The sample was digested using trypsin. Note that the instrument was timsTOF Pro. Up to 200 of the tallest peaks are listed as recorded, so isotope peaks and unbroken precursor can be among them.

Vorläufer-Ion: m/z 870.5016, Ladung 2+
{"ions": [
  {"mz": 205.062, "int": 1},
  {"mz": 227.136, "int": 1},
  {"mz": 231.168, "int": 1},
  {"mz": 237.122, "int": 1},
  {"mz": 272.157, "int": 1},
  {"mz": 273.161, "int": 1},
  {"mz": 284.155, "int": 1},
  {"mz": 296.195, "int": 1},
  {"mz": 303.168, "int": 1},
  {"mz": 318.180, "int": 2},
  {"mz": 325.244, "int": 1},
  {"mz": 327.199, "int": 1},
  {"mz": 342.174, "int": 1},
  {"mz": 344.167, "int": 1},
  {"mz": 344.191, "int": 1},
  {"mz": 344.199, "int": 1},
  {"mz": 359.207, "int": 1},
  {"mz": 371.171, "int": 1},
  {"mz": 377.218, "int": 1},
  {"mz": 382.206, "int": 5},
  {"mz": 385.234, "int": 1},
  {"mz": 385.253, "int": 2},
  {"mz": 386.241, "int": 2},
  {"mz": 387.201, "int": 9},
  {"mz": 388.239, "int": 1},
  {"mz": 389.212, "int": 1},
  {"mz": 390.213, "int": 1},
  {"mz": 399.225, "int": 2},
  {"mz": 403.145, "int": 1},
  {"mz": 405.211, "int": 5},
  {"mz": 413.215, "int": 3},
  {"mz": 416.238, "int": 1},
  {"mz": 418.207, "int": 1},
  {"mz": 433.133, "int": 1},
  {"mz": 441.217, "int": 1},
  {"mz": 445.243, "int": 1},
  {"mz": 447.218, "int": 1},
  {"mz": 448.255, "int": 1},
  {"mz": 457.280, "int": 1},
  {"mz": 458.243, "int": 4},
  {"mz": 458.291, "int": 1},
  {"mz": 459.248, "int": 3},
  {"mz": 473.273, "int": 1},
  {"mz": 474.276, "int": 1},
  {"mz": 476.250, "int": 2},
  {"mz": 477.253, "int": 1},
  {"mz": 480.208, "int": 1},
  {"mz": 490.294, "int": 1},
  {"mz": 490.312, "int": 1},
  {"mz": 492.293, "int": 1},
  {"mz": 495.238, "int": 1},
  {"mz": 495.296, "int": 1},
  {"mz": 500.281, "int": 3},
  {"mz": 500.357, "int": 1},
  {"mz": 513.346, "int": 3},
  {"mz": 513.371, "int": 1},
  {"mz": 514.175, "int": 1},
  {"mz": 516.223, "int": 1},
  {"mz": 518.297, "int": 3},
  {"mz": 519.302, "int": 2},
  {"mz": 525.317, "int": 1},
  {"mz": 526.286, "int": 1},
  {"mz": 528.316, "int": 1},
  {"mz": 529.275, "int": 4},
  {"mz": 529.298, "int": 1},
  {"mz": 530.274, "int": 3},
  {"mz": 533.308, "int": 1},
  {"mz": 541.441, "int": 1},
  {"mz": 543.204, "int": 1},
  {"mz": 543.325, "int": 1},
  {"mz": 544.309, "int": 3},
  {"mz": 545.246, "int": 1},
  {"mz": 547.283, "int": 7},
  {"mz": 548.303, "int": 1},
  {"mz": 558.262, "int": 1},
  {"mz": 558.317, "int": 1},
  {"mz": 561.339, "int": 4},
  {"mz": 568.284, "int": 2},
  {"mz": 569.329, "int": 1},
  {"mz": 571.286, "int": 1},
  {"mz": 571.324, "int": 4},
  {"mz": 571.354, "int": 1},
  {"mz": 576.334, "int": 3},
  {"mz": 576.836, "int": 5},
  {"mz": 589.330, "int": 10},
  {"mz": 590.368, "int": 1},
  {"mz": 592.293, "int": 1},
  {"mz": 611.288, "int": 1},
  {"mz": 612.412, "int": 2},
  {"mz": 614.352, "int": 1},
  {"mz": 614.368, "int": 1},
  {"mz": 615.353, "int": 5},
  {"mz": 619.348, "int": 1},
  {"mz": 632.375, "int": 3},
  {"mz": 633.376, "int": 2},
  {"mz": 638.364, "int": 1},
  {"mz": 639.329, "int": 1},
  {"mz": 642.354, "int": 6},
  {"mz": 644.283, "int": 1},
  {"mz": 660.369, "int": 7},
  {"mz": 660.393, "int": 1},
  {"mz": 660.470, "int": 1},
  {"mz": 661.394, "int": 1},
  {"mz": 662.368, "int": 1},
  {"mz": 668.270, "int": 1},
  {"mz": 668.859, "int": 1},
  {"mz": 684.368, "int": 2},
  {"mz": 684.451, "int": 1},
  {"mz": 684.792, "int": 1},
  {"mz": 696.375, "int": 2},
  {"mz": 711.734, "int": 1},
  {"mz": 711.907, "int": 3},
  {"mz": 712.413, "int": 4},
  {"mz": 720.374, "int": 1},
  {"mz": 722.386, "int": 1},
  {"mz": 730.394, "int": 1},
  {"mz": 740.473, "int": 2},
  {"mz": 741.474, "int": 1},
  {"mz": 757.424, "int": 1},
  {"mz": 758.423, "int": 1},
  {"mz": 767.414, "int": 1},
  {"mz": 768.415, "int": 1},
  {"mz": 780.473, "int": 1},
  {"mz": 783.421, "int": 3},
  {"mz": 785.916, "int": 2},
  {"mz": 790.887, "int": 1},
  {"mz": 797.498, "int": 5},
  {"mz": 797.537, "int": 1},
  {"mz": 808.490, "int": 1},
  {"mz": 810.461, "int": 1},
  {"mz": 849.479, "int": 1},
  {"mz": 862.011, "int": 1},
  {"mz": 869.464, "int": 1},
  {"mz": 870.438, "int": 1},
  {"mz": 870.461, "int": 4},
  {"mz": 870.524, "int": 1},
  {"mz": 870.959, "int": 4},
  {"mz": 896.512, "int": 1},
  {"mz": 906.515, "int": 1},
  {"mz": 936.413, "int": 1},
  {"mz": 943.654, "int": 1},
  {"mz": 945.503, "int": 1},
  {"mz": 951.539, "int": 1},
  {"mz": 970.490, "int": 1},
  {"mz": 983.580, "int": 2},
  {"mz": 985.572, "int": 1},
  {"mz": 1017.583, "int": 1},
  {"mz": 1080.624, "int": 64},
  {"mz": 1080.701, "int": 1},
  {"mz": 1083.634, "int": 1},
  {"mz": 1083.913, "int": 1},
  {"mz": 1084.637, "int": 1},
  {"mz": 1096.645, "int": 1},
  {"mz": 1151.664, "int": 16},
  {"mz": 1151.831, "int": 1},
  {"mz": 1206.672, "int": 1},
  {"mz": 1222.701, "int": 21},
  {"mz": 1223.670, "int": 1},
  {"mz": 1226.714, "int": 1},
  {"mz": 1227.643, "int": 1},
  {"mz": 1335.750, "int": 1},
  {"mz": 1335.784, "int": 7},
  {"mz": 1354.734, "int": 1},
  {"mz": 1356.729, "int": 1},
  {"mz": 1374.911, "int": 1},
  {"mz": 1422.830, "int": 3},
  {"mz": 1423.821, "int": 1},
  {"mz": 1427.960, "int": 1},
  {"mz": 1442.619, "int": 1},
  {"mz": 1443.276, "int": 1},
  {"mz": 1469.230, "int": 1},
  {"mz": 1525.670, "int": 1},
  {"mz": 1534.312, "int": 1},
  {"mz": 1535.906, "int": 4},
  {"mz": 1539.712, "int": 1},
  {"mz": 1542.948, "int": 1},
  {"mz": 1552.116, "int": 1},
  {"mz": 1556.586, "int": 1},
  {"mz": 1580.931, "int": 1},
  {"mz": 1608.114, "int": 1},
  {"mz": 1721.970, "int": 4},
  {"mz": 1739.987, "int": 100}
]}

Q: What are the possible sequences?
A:
- GFISLAAPWGGAVKPLR | 0.99

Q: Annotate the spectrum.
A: {"1739.987": "precursor", "1080.624": "y(10)", "1222.701": "y(12)", "1151.664": "y(11)", "589.330": "b(6)", "387.201": "b(4)-H2O", "1335.784": "y(13)", "660.369": "b(7)", "642.354": "b(7)-H2O", "797.498": "y(8)", "405.211": "b(4)", "571.324": "b(6)-H2O", "712.413": "y(14)++ M+1", "1535.906": "y(15)", "561.339": "a(6)", "500.281": "b(5)-H2O", "518.297": "b(5)", "632.375": "a(7)", "1422.830": "y(14)", "513.346": "y(4)", "576.334": "y(11)++", "711.907": "y(14)++", "612.412": "y(5)", "568.284": "PWGGAV internal", "983.580": "y(9)", "633.376": "a(7) M+1", "385.253": "y(3)", "740.473": "y(7)", "318.180": "b(3)", "741.474": "y(7) M+1", "377.218": "a(4)", "492.293": "y(9)++", "1227.643": "b(13)", "272.157": "SLA internal", "780.473": "y(8)-NH3", "757.424": "b(8)"}